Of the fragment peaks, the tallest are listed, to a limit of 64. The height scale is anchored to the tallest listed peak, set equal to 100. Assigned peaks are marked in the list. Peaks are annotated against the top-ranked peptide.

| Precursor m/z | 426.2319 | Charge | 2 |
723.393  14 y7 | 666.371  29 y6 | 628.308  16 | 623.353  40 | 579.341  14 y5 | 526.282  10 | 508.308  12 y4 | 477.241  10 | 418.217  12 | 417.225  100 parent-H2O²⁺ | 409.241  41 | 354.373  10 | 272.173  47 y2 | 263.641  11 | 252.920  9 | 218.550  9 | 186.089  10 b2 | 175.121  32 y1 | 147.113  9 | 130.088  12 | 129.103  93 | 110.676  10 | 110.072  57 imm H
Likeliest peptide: QGSAVHPR
Conf.: confident, 99%
Competing matches: none in contention
Bond coverage: 6 of 7 | Measured neutral mass: 850.449 Da | Peptide ends: one end was not made by the enzyme | Residues whose order the peaks leave open: V5-H6

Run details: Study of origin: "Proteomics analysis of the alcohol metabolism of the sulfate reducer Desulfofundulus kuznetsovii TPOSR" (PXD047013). Sampled organism(s): Desulfofundulus sp. TPOSR. Proteins were proteolysed with trypsin. The peptide ions were fragmented by HCD; the mass spectrometer was Orbitrap Exploris 480.